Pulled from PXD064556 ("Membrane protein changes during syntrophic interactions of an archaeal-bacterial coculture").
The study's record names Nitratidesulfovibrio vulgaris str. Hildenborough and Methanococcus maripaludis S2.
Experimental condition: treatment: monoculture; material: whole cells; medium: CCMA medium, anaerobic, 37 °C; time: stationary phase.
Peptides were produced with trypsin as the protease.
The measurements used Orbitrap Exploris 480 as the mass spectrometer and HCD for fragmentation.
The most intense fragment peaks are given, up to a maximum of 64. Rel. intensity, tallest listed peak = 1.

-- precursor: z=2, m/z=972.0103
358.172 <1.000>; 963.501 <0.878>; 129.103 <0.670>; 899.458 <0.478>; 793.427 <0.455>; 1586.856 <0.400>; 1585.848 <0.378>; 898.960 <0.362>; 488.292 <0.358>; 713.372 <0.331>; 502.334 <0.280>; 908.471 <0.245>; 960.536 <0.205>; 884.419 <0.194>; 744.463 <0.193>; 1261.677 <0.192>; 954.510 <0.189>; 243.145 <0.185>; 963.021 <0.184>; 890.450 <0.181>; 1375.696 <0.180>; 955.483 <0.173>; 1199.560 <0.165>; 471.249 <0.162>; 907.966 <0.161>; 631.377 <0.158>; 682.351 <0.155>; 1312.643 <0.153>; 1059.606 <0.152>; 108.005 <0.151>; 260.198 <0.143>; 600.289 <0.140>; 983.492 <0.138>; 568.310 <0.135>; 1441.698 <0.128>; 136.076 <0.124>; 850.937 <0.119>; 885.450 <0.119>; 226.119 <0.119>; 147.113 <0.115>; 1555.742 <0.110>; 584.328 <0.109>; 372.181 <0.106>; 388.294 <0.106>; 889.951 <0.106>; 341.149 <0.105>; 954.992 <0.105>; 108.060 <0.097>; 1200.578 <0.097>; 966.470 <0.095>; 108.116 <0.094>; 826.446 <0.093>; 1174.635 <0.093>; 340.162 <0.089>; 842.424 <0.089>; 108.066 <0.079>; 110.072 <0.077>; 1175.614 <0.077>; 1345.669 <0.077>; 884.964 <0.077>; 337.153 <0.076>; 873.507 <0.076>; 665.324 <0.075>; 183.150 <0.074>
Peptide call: KNDPLNSDVSEIENKLK
Confidence: firm, 99%
Elemental formula: C82H139N23O31
Monoisotopic mass: 1942.0007 Da
Mass error: +2.7 ppm
Share of listed intensity explained: 78%
Cleavages seen: 15 of 16
Protein: Polyamine aminopropyltransferase (speE, Q6LWX0)
Location: 239-255
Measured neutral mass: 1942.006 Da
Stretches of unproven order: P4-L5
Peak assignments:
129.103,y1-H2O
147.113,y1
226.119,b2-NH3
243.145,b2
260.198,y2
340.162,b3-H2O
341.149,b3-NH3
358.172,b3
388.294,y3
502.334,y4
568.310,b5
600.289,b11^2
631.377,y5
665.324,b6-NH3
682.351,b6
744.463,y6
793.427,y14^2
842.424,b15^2
850.937,y15^2
873.507,y7
884.419,b8
889.951,b16-H2O^2
890.450,b16-NH3^2
898.960,b16^2
899.458,y16-NH3^2
907.966,y16^2
908.471,y16^2 iso1
955.483,a9
960.536,y8
963.021,precursor-H2O^2
963.501,precursor-NH3^2
966.470,b9-NH3
983.492,b9
1059.606,y9
1174.635,y10
1199.560,b11
1261.677,y11
1312.643,b12
1375.696,y12
1441.698,b13
1555.742,b14
1585.848,y14
1586.856,y14 iso1